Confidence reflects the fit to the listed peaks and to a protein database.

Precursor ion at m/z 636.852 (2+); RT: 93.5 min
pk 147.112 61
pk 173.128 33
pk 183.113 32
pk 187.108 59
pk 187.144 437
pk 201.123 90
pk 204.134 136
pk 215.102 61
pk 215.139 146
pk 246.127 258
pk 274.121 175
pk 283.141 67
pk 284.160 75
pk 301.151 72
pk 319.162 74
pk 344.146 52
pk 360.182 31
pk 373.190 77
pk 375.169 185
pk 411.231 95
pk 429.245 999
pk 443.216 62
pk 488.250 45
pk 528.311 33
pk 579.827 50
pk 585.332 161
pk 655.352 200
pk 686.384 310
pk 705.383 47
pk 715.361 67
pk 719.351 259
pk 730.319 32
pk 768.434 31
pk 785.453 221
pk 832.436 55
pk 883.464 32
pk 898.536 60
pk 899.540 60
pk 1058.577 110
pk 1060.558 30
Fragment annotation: y1 147.112; y2 204.134; y5 429.245; y6 528.311; y7 585.332; y8 686.384; y9 785.453; y10 898.536; y11 1058.577; b2 215.139; b3 375.169; b4 488.250; y2-NH3 187.108; y9-NH3 768.434; a2 187.144; internal VT-CO 173.128; internal VT-H2O 183.113; internal VT 201.123; internal IC[Carbamidomethyl]-CO 246.127; internal IC[Carbamidomethyl] 274.121; internal PGAG 283.141; internal C[Carbamidomethyl]LV 373.190; y10 isotope 899.540
Peptide candidates:
* TIC[Carbamidomethyl]LVTGVPGAGK, probability 99%
Mods: carbamidomethylation on C3; Calculated mass: 1271.6908 Da; Backbone bonds with an ion: 9 of 12; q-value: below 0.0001; Precursor neutral mass: 1271.689 Da; Order taken from the database: T1-I2, P9-A11

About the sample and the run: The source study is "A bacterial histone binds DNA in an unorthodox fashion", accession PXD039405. Whole cell extracts or sucrose-gradient fractions digested with LysC/trypsin (iST PreOmics kit); nano-LC C18 with DMSO/formic acid gradients; data-dependent positive mode on Q Exactive (HCD) or LTQ Orbitrap Velos (CID); MaxQuant label-free quantification. Conditions of this sample: organism: Bdellovibrio bacteriovorus; material: cells; extract: whole cell extract; method: Q Exactive, HCD, 120 min gradient. Protease for the digest: trypsin. Fragmentation method: HCD.